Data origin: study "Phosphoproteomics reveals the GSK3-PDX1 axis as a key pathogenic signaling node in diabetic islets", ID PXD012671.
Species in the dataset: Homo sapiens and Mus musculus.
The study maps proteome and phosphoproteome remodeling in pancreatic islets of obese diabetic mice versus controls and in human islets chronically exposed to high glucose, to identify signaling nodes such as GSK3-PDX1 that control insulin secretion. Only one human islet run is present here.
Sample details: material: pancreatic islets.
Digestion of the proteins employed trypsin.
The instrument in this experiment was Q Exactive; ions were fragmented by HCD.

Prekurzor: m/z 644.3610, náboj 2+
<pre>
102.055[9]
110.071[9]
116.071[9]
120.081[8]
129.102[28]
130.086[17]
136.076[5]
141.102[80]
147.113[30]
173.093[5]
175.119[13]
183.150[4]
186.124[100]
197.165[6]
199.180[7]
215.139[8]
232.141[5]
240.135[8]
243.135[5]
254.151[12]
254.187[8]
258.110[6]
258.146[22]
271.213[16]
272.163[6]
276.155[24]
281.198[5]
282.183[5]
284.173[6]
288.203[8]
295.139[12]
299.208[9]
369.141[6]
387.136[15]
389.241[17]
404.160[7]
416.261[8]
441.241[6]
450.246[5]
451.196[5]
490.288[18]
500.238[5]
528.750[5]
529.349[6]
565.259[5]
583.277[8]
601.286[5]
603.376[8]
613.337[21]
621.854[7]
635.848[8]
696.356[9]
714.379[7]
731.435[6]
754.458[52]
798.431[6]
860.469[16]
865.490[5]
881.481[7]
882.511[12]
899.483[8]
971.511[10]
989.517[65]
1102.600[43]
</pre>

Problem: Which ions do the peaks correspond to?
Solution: 186.124 [b1], 989.517 [y8], 1102.600 [y9], 147.113 [y1], 129.102 [y1-H2O], 276.155 [y2], 258.146 [y2-H2O], 490.288 [y4], 389.241 [y3], 130.086 [y1-NH3], 271.213 [a2], 860.469 [y7], 971.511 [y8-H2O], 299.208 [b2], 102.055 [imm E], 635.848 [prec-NH3 2+], 603.376 [y5], 215.139 [internal LT], 899.483 [b7], 881.481 [b7-H2O], 798.431 [b6], 258.110 [internal EQ], 441.241 [b7-H2O 2+], 731.435 [y6], 281.198 [b2-H2O], 243.135 [internal IE], 500.238 [internal IEEQ], 282.183 [b2-NH3], 450.246 [b7 2+]

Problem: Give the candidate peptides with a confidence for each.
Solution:
#1 [Carbamidomethyl]-KIEEQLTLEK | fairly high, 90%

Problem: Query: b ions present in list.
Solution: b1, b2, b6 and b7.

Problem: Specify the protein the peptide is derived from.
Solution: Leukocyte elastase inhibitor (SERPINB1, P30740, Homo sapiens), residues 245 to 254.